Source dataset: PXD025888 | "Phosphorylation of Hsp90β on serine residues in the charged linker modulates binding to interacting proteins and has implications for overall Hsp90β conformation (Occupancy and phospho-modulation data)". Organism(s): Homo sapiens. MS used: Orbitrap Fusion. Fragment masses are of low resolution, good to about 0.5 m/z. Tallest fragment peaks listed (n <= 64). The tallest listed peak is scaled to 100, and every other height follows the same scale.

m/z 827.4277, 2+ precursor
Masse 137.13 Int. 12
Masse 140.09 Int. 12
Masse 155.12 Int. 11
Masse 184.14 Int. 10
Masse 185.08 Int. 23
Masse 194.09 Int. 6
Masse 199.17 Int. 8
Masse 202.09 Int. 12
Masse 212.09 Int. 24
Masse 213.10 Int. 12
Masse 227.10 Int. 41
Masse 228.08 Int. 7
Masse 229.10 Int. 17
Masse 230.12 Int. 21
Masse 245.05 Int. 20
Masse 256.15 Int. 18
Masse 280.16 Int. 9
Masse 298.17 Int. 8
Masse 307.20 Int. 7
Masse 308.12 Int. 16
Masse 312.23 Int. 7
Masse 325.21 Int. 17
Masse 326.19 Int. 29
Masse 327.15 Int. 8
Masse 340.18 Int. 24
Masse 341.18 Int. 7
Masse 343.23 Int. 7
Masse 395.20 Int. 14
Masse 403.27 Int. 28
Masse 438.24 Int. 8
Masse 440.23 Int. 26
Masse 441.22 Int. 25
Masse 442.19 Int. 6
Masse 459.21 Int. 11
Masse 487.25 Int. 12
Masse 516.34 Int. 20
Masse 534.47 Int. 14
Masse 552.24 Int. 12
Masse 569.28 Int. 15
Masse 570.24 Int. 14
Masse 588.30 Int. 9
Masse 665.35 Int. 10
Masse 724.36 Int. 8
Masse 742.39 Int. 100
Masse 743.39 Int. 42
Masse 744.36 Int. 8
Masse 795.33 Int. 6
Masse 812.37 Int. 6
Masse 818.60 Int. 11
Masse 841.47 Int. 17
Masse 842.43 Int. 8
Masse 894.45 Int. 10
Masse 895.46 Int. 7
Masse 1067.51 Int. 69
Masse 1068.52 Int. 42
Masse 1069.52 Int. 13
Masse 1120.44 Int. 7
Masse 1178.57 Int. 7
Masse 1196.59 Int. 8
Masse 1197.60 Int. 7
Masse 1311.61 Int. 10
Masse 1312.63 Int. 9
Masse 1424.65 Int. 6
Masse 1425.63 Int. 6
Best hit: QTLDEPEVPEIFTK(+8.01) (confident, 99%)
Precursor mass error: +1.2 ppm
Share of listed intensity explained: 61%
Bonds covered: 10 of 13
From protein: Zinc finger CCHC domain-containing protein 8 (ZCCHC8, Q6NZY4)
Residues: 576-589
Species: Homo sapiens
Measured neutral mass: 1652.841 Da
Peaks accounted for:
742.39	y6
1067.51	y9
1068.52	y9 isotope
743.39	y6 isotope
326.19	b3-NH3
403.27	y3
440.23	b4-H2O
212.09	b2-H2O
230.12	b2
516.34	y4
256.15	y2
325.21	b3-H2O
841.47	y7
569.28	b5-H2O
534.47	y9 2+
137.13	y1-H2O
202.09	a2
155.12	y1
818.60	p-H2O 2+
894.45	b8-H2O
1311.61	y11
1312.63	y11 isotope
842.43	y7 isotope
1196.59	y10
724.36	y6-H2O
1197.60	y10 isotope
343.23	b3
1178.57	y10-H2O
1120.44	b10-H2O
795.33	b7-H2O
1425.63	y12 isotope
1424.65	y12